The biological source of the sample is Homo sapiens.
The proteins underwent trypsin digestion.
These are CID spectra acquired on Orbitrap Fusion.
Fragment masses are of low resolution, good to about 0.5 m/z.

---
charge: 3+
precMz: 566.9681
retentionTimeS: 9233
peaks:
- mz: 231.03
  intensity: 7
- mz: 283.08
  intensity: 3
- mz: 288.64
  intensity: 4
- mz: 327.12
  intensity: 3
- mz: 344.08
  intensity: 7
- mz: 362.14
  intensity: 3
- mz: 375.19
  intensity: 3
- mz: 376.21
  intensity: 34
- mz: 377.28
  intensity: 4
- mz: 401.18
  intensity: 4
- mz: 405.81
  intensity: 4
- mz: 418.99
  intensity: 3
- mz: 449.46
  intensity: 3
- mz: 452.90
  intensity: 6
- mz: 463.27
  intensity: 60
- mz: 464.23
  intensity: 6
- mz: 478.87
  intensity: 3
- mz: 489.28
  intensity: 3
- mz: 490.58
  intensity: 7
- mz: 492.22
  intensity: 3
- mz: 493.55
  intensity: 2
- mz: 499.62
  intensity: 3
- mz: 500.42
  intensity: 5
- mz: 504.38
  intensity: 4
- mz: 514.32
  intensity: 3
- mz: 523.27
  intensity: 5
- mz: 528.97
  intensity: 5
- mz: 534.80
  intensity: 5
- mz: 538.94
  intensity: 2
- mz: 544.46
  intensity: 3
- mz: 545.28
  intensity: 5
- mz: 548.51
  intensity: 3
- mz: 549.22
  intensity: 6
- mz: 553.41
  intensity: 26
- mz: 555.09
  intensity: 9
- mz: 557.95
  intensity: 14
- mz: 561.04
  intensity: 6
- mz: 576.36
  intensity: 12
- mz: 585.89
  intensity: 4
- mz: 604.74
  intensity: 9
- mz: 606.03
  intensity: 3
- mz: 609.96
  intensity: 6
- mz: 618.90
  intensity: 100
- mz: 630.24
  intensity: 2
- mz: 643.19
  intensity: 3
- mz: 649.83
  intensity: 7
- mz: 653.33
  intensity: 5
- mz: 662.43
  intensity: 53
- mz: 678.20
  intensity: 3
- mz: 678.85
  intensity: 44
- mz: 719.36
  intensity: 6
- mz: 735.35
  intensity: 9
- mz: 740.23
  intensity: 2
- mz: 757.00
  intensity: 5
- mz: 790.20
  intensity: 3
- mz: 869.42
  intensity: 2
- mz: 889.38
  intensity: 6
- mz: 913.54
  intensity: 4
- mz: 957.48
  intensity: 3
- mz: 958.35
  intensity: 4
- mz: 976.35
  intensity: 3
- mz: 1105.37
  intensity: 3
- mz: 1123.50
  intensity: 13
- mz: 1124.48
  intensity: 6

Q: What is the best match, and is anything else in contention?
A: {"DADVQNFVSFISK[TMT6plex]": 0.99}

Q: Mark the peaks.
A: 376.21 is y1, 463.27 is y2, 576.36 is y3, 528.97 is y7++, 585.89 is y8++, 649.83 is y9++, 757.00 is y11++, 401.18 is b4, 643.19 is b6, 889.38 is b8, 976.35 is b9, 1123.50 is b10, 618.90 is b11++, 662.43 is b12++, 958.35 is b9-H2O, 553.41 is b10-H2O++, 377.28 is y1 isotope, 464.23 is y2 isotope, 1124.48 is b10 isotope

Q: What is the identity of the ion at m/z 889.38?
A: The signal at m/z 889.38 corresponds to b8, namely the first 8 residues (DADVQNFV), charge 1+.

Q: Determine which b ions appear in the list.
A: b4, b6, b8, b9, b10, b11 and b12.

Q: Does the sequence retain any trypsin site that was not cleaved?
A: Count: 0.

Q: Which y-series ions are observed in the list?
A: y1, y2, y3, y7, y8, y9 and y11.